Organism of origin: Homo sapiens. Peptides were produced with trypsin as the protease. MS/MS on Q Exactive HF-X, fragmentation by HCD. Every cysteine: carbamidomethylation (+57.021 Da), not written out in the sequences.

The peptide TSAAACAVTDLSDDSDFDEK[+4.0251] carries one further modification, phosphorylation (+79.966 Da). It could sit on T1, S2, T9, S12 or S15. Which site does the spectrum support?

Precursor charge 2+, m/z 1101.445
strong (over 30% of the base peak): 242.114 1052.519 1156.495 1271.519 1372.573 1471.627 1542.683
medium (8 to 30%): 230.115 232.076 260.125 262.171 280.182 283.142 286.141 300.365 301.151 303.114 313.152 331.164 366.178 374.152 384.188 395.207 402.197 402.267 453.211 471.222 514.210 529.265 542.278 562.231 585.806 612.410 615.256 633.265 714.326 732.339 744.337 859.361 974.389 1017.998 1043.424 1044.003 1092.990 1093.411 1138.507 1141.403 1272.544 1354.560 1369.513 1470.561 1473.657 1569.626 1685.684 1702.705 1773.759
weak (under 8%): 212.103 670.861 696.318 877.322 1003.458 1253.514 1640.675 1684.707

Agreement with y9 at 1141.403 and y11 at 1369.513 is found for S12 but not for T9. Modification at S12 explains y6 at 744.337, y7 at 859.361 and y8 at 974.389; modification at S15 does not. Fits S12, not S2: b3 at 260.125, b4 at 331.164 and y12 at 1470.561. The modification is placed on S12, which gives TSAAACAVTDLS[+79.9663]DDSDFDEK[+4.0251].

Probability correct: 99%
Fragment assignments: {"280.182": "y2", "395.207": "y3", "542.278": "y4", "744.337": "y6", "859.361": "y7", "974.389": "y8", "1141.403": "y9", "1369.513": "y11", "1470.561": "y12", "1569.626": "y13", "1640.675": "y14", "260.125": "b3", "331.164": "b4", "402.197": "b5", "562.231": "b6", "633.265": "b7", "732.339": "b8", "262.171": "y2-18", "1043.424": "y9-98", "1156.495": "y10-98", "1271.519": "y11-98", "1372.573": "y12-98", "1471.627": "y13-98", "1542.683": "y14-98", "1702.705": "y15-98", "1773.759": "y16-98", "242.114": "b3-18", "313.152": "b4-18", "384.188": "b5-18", "615.256": "b7-18", "714.326": "b8-18", "212.103": "int(SAA-18)", "230.115": "int(SAA)", "232.076": "int(AC)", "301.151": "int(SAAA)", "303.114": "int(AAC)", "374.152": "int(AAAC)"}